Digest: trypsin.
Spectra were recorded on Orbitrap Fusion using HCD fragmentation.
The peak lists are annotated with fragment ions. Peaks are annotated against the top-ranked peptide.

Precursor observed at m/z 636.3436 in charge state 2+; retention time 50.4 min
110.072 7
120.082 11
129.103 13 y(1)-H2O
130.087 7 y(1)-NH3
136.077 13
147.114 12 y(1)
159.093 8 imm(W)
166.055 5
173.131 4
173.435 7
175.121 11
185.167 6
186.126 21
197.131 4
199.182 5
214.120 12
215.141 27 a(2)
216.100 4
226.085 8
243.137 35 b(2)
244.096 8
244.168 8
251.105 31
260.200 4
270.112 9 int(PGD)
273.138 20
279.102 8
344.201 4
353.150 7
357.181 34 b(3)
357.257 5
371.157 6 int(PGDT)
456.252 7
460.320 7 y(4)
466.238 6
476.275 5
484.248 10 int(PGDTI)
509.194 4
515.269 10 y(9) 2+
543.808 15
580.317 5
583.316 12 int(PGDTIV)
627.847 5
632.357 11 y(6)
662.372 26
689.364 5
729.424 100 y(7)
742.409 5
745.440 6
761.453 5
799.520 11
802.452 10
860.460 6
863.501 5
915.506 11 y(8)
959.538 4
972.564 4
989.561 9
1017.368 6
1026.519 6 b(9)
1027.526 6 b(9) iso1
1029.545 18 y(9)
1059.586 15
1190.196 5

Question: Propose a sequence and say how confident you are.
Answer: IENWPGDTIVK 99%